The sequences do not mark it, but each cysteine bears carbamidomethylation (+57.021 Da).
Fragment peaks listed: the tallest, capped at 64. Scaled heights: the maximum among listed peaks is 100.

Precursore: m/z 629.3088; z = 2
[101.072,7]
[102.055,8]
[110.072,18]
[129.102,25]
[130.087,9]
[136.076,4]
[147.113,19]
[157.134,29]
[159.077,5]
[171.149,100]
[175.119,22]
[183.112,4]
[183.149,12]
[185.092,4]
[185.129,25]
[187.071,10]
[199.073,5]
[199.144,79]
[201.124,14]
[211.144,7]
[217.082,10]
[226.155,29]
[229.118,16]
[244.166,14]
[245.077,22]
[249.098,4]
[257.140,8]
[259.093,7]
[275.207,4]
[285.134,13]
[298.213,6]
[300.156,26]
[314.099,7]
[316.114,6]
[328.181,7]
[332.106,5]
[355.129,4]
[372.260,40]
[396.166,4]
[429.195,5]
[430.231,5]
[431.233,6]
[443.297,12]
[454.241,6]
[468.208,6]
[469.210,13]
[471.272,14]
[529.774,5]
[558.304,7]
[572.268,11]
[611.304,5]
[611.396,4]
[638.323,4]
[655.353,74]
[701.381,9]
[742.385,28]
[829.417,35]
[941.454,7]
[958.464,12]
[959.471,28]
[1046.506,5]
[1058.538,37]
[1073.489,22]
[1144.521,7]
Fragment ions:
y1: 175.119
y4: 471.272
y5: 558.304
y6: 655.353
y6(2+): 328.181
y7: 742.385
y8: 829.417
y9: 958.464
y10: 1073.489
y11: 1144.521
b2: 185.129
b3: 300.156
b4: 429.195
y4-17: 454.241
y6-17: 638.323
a2: 157.134
ADE internal: 316.114
imm(Q): 101.072
imm(E): 102.055
Proposed peptide: LADESSPSPAQR, very high
Modifications: none
Formula: C51H84N16O21
Calculated monoisotopic mass: 1256.5997 Da
Error: +2.7 ppm
Cleavages seen: 9 of 11
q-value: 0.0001
Protein's organism: Caenorhabditis elegans

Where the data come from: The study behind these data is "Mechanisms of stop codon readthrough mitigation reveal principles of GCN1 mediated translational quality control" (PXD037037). Species listed for the study: Caenorhabditis elegans and Homo sapiens. Enzymatic digestion was performed using trypsin. Fragmentation: HCD; instrument: Q Exactive HF.